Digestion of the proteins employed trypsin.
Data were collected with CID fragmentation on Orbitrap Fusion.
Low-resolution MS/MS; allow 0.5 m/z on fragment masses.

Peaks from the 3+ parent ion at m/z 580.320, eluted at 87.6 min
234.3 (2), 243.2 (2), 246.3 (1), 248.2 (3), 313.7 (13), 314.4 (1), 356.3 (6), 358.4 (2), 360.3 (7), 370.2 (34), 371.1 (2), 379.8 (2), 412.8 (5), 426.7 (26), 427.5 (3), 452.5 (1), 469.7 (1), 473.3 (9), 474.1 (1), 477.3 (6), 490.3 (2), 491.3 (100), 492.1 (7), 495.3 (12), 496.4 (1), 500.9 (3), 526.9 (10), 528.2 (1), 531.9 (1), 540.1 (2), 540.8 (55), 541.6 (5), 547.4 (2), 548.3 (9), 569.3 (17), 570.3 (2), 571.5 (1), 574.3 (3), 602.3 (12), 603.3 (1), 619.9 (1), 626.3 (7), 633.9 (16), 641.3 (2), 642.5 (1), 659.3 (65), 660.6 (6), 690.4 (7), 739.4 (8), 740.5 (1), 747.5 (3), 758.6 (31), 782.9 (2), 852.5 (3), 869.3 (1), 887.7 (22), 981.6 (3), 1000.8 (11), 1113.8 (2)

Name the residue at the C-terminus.
Arginine (R)

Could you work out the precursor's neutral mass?
It comes to 1737.938 Da, via (m/z − 1.00728) × 3.

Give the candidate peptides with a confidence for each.
- [+229.1629]-QHMLLEVGELNAR: high

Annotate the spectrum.
248.2 b2++, 313.7 b3++, 360.3 y3+, 370.2 b4++, 426.7 b5++, 473.3 y4+, 474.1 y4+ M+1, 477.3 b2-H2O+, 491.3 b6++, 495.3 b2+, 496.4 b2+ M+1, 500.9 y9++, 540.8 b7++, 548.3 y10-H2O++, 569.3 b8++, 602.3 y5+, 603.3 y5+ M+1, 626.3 b3+, 633.9 b9++, 659.3 y6+, 690.4 b10++, 739.4 b4+, 740.5 b4+ M+1, 747.5 b11++, 758.6 y7+, 852.5 b5+, 887.7 y8+, 981.6 b6+, 1000.8 y9+, 1113.8 y10+

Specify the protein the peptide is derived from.
Narbonolide/10-deoxymethynolide synthase PikA1 (PAPYR_8948, A0ABQ8U9J5), residues 2227 to 2239.